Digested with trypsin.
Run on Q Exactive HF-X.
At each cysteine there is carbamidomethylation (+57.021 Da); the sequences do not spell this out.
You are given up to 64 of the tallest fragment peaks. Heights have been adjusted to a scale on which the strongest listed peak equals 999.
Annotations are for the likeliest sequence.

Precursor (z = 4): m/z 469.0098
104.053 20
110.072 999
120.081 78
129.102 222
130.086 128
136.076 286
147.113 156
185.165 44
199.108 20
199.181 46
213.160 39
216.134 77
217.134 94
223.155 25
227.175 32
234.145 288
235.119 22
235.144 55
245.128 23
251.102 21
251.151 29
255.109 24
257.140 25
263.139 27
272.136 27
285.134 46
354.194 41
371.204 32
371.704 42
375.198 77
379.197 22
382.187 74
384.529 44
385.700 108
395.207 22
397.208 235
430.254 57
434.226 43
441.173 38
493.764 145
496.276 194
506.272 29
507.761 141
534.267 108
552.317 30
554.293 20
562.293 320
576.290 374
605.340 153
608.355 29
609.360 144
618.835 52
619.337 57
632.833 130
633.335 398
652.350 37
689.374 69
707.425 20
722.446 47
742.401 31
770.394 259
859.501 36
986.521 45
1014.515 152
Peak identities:
147.113  y1 +K
234.145  y2 +S
397.208  y3 +Y
199.108  y3++
496.276  y4 +V
609.360  y5 +L
722.446  y6 +L
859.501  y7 +H
430.254  y7++
552.317  y9++ +PF
272.136  b2 +DR
371.204  b3 +V
534.267  b4 +Y
633.335  b5 +V
770.394  b6 +H
385.700  b6++
434.226  b7++ +P
1014.515  b8 +F
507.761  b8++
576.290  b9++ +H
384.529  b9+++
632.833  b10++ +L
689.374  b11++ +L
129.102  y1-H2O
130.086  y1-NH3
216.134  y2-H2O
379.197  y3-H2O
255.109  b2-NH3
506.272  a4
605.340  a5
742.401  a6
986.521  a8
185.165  LV-CO internal
199.181  LL-CO internal
213.160  LV internal
217.134  PF-CO internal
223.155  HL-CO internal
227.175  LL internal
235.119  HP internal
235.144  VY-CO internal
245.128  PF internal
251.102  YS internal
251.151  HL internal
257.140  FH-CO internal
263.139  VY internal
285.134  FH internal
382.187  HPF internal
608.355  PFHLL internal
707.425  PFHLLV internal
110.072  imm. H
120.081  imm. F
136.076  imm. Y
Candidate peptides:
  DRVYVHPFHLLVYSK: 99%
PTMs: none
Precursor mass error: +2.9 ppm
Matched intensity: 87%
Backbone bonds with an ion: 13 of 14
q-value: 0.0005
Cleavage: one end was not made by the enzyme
Order not fixed by the main ion series: D1-R2